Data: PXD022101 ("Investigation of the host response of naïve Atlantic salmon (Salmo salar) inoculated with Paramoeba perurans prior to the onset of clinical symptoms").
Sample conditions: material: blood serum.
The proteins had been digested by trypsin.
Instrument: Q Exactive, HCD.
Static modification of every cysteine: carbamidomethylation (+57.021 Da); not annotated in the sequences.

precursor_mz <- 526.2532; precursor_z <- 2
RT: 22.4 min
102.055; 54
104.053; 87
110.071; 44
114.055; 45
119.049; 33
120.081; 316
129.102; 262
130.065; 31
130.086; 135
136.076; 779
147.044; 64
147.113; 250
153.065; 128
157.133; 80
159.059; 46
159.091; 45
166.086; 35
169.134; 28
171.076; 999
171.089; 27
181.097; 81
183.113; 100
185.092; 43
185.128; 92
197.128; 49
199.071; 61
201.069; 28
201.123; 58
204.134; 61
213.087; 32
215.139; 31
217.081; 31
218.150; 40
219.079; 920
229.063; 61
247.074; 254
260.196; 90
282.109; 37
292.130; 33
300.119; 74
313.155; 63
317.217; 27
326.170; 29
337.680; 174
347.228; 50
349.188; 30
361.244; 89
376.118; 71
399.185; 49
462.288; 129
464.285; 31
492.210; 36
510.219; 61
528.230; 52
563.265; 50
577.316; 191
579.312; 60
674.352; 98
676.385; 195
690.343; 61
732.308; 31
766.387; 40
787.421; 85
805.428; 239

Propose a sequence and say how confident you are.
  DMEVDTTLK [0.99]

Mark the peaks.
y1 +K: 147.113
y2 +L: 260.196
y3 +T: 361.244
y4 +T: 462.288
y5 +D: 577.316
y6 +V: 676.385
y7 +E: 805.428
b2 +DM: 247.074
b3 +E: 376.118
y1-H2O: 129.102
y1-NH3: 130.086
y7-H2O: 787.421
b2-H2O: 229.063
a2: 219.079
E immonium: 102.055
M immonium: 104.053

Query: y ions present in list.
y1, y2, y3, y4, y5, y6 and y7.

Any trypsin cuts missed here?
Zero missed sites.